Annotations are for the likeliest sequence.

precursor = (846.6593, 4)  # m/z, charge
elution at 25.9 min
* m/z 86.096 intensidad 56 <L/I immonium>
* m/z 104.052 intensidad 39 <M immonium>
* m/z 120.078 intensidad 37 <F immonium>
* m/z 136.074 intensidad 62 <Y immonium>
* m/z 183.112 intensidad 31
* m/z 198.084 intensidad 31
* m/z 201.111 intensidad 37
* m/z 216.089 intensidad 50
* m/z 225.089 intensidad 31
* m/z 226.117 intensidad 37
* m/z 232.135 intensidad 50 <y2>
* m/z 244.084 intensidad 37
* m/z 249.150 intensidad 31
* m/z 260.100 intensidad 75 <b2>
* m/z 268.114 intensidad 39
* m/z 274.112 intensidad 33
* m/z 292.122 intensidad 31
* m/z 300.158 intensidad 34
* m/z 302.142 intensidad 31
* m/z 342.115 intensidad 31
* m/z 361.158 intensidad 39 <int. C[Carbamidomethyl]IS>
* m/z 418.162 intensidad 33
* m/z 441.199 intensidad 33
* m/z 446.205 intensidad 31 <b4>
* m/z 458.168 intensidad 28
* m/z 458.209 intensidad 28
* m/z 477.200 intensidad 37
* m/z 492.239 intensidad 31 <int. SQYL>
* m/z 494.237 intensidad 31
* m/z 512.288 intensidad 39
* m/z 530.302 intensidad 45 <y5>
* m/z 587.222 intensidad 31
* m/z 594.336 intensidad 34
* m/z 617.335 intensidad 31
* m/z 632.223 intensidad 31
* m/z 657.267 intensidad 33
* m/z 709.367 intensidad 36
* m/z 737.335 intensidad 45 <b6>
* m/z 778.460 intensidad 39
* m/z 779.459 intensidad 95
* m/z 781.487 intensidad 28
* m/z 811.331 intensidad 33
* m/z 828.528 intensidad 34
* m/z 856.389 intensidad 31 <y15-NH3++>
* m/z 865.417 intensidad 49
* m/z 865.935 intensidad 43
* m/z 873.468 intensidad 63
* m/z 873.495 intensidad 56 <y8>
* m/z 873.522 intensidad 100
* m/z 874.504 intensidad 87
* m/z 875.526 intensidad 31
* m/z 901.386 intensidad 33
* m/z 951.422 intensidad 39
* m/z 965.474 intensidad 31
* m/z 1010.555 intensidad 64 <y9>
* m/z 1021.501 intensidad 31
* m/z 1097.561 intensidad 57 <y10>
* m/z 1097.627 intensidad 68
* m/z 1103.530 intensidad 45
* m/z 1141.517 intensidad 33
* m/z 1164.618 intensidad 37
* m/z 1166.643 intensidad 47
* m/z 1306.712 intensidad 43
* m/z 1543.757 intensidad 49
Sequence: MQVSQYLYENAQSIWGDC[Carbamidomethyl]ISHPFVQGIGR (toss-up); MQVSQYLYQNAQSIWGDC[Carbamidomethyl]ISHPFVQGIGR at M+1 (long shot); MQVSQYLYKNAQSIWGDC[Carbamidomethyl]ISHPFVQGIGR at M+1 (long shot)
Another sequence also explains some of the peaks.
Neutral mass: 3382.608 Da

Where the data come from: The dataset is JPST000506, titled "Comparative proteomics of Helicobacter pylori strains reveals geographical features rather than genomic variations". Experimental condition: organism: Helicobacter pylori. Proteolysis was carried out with trypsin.